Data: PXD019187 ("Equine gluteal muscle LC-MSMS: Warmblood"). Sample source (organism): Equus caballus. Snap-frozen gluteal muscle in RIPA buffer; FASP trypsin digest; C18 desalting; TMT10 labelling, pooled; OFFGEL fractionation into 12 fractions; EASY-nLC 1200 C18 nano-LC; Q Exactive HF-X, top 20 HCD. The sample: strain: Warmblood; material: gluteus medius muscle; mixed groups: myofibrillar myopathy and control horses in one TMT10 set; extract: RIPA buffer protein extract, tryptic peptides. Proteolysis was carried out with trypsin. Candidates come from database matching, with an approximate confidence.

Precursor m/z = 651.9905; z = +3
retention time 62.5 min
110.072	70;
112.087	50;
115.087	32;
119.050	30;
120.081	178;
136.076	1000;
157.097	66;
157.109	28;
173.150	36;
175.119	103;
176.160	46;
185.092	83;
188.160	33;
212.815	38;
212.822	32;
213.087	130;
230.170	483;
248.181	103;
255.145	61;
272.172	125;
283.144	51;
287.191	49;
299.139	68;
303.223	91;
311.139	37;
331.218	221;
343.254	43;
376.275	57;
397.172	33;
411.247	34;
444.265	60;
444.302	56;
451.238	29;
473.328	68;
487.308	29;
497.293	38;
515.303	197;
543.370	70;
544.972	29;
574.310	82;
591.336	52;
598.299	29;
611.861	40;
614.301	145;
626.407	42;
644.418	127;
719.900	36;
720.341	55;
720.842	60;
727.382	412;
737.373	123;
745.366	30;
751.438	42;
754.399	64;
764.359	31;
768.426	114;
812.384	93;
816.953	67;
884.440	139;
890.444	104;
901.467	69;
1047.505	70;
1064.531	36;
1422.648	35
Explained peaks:
m/z 175.119: y1
m/z 272.172: y2
m/z 591.336: y4
m/z 754.399: y5
m/z 901.467: y6
m/z 451.238: y6^2
m/z 1064.531: y7
m/z 614.301: y8^2
m/z 720.341: y10^2
m/z 812.384: y12^2
m/z 331.218: b1
m/z 515.303: b3
m/z 727.382: b5
m/z 890.444: b6
m/z 157.109: y1-H2O
m/z 255.145: y2-NH3
m/z 411.247: y3-NH3
m/z 574.310: y4-NH3
m/z 737.373: y5-NH3
m/z 884.440: y6-NH3
m/z 1047.505: y7-NH3
m/z 1422.648: y10-NH3
m/z 497.293: b3-H2O
m/z 303.223: a1
m/z 487.308: a3
m/z 157.097: int(PS-CO)
m/z 185.092: int(PS)
m/z 213.087: int(PD)
m/z 283.144: int(YF-CO)
m/z 311.139: int(YF)
m/z 397.172: int(PSPD)
m/z 112.087: immonium R-NH3
m/z 120.081: immonium F
m/z 136.076: immonium Y
m/z 230.170: whole tag
m/z 720.842: y10^2 isotope
Proposed peptide: [TMT6plex]-TPSPDYYFYYRPR
Match probability: 0.99
Molecular formula: C91[13C]4H129N20[15N]O24; Calculated monoisotopic mass: 1952.9624 Da; Precursor mass error: -6.5 ppm; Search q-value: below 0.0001; Source protein: Titin (TTN, A0A5F5PKC5); Location: 32961-32973; Observed mass: 1952.950 Da